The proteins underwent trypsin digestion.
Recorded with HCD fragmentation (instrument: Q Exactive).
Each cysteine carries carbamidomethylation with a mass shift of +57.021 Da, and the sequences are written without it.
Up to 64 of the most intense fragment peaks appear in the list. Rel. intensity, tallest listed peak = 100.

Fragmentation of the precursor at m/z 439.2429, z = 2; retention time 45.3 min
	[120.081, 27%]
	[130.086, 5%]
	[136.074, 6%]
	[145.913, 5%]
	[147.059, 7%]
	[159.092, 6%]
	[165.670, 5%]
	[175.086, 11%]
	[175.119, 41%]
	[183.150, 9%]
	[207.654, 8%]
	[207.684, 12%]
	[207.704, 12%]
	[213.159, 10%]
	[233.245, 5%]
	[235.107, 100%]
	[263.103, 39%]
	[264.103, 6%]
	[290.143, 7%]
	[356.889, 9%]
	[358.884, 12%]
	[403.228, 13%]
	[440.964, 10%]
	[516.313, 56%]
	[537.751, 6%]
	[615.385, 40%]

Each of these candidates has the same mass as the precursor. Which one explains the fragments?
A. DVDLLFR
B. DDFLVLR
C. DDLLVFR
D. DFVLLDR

Selected: D, DFVLLDR.

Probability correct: 99%
Fragment matches: 175.119 y1; 290.143 y2; 403.228 y3; 516.313 y4; 615.385 y5; 263.103 b2; 235.107 a2; 213.159 internal VL; 120.081 F immonium